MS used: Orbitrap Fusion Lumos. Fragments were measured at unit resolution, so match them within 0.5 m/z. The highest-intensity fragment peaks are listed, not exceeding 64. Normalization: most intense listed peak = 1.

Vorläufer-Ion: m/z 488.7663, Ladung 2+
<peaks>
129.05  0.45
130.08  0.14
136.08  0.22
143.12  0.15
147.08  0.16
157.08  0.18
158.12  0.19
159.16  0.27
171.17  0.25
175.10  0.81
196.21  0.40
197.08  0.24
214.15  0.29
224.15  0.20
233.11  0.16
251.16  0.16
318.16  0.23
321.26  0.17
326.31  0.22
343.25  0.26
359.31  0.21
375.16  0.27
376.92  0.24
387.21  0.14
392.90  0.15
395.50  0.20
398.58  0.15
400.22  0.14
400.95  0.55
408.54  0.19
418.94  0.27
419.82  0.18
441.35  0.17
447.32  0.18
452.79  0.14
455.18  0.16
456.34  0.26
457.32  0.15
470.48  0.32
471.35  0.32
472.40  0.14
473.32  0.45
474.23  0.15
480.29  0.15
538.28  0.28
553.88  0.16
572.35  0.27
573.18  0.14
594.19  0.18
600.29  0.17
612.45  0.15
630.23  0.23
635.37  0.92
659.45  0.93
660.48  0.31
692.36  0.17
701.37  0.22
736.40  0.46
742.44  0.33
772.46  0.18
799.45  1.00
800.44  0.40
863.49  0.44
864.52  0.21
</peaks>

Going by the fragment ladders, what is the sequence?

At charge 2+, a precursor m/z of 488.7663 gives a neutral mass of 975.518 Da.

y ions: C-terminus first, starting mass water plus a proton (19.018):
y1 175.10: +156.08 = R
y3 359.31: +184.21 = a gap that fits A + L/I, or P + S (order open)
y4 473.32: +114.01 = N
y5 572.35: +99.03 = V
y6 659.45: +87.10 = S
y8 863.49: +204.04 = a gap that fits C + T, or F + G, or G + M(+15.99) (order open)
Mass difference, last y ion to MH+: 113.04 = L/I

Here is the b series, read from the N-terminus and starting from a proton (1.007):
b2 171.17: +170.16 = a gap that fits A + V, or G + L/I (order open)
b3 318.16: +146.99 = tentatively F, or M(+15.99)

From b 171.17, y 863.49 and the neutral mass: 57.13 = G

What the steps support is LG[146.99]SVN[184.21]R; they leave the rest open. L is written for L/I.

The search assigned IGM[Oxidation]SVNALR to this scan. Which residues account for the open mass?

Gap 146.99 -> M[Oxidation] (147.035)
Gap 184.21 -> AL (184.121)
Peptide mass: 975.517 Da (calculated).

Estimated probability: 0.99
Peaks accounted for: 175.10 y(1)+; 359.31 y(3)+; 473.32 y(4)+; 572.35 y(5)+; 659.45 y(6)+; 863.49 y(8)+; 171.17 b(2)+; 318.16 b(3)+; 158.12 y(1)-NH3+; 456.34 y(4)-NH3+; 387.21 b(4)-H2O+; 600.29 b(6)-H2O+; 143.12 a(2)+; 474.23 y(4)+ iso1; 660.48 y(6)+ iso1; 864.52 y(8)+ iso1